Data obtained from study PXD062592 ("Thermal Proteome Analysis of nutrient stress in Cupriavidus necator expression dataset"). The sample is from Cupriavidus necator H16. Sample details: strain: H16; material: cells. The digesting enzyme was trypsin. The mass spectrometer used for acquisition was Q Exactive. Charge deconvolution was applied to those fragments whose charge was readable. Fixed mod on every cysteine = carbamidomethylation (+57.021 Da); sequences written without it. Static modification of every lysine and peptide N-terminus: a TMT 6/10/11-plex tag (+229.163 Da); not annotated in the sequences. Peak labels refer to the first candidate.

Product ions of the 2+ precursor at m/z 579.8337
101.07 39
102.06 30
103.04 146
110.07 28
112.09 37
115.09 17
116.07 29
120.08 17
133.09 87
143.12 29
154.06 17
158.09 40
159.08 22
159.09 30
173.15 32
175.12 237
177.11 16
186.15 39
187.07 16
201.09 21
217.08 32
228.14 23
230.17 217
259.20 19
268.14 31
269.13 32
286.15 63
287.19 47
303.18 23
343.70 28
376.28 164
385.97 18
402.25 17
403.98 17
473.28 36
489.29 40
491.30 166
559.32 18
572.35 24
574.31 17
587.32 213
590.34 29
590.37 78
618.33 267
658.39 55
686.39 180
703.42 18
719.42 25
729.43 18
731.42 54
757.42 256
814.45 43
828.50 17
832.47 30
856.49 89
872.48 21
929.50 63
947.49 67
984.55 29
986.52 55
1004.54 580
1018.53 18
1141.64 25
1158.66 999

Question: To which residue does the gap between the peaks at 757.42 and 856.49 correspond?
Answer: The residue mass of valine (V) is 99.07, which matches the gap of 99.07.

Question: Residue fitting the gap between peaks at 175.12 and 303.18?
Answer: Difference 128.06, in line with glutamine (Q) (residue mass 128.06).

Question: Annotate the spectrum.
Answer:
- imm. Q, 101.07
- imm. R-NH3, 112.09
- y1-NH3+, 158.09
- imm. W, 159.09
- y1+, 175.12
- cleaved tag, 230.17
- a1+, 259.20
- y2-NH3+, 286.15
- b1+, 287.19
- y2+, 303.18
- y3+, 402.25
- a3+, 559.32
- y5+, 572.35
- b3+, 587.32
- a4+, 658.39
- b4+, 686.39
- a5+, 729.43
- b5+, 757.42
- a6+, 828.50
- b6+, 856.49
- y7+, 872.48
- b7+, 984.55
- precursor+, 1158.66

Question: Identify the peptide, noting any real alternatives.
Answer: GWNVAVQR
Assignment confidence: secure

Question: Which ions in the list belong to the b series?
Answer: b1, b3, b4, b5, b6 and b7.

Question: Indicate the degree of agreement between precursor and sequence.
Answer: Using the theoretical m/z of 579.8327, one obtains an error of +1.7 ppm.

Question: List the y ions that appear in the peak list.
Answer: y1, y2, y3, y5 and y7.

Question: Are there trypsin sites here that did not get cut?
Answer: None.